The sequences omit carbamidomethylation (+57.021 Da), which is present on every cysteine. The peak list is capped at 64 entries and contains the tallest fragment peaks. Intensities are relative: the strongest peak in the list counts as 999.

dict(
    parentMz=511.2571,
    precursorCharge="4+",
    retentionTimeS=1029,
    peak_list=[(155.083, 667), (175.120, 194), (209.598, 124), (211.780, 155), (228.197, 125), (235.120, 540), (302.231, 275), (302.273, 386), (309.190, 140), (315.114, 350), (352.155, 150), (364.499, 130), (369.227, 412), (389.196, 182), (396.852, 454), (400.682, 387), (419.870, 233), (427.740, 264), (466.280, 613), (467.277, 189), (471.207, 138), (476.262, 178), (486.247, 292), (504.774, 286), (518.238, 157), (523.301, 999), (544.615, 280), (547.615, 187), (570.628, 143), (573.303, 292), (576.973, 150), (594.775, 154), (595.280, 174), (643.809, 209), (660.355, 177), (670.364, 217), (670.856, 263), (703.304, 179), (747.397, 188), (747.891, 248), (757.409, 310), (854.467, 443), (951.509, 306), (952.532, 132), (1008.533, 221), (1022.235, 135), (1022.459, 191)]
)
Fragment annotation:
b2: 155.083
y1: 175.120
int(PH): 235.120
b3: 315.114
b7++: 352.155
b11+++: 364.499
y3: 369.227
int(PHGP): 389.196
b12+++: 396.852
b8++: 400.682
y8++: 427.740
y4: 466.280
y9++: 476.262
int(PHGPP): 486.247
y10++: 504.774
y5: 523.301
y11++: 573.303
b12++: 594.775
b12++ isotope: 595.280
y6: 660.355
y13++: 670.364
b7: 703.304
y15++: 747.397
y7: 757.409
y8: 854.467
y9: 951.509
y10: 1008.533
Sequence: GPCPHGPPPHGPPPHGPPPR (prob. 0.99)
Chemical formula: C92H132N30O22S; Monoisotopic mass: 2040.9853 Da; Intensity explained: 69%; Cleavages seen: 15 of 19; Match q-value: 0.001; Precursor neutral mass: 2040.999 Da; Peptide ends: one end was not made by the enzyme; Order not fixed by the main ion series: G1-P2, P4-H5, G6-P7

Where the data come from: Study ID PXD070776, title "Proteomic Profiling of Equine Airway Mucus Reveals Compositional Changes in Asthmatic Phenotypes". The sample was obtained from Equus caballus. Experimental condition: material: airway mucus from bronchoalveolar lavage fluid; extract: Alcian Blue precipitated mucus pellet, FASP tryptic digest. Digested with trypsin. Note that the data were acquired on Q Exactive HF with HCD fragmentation.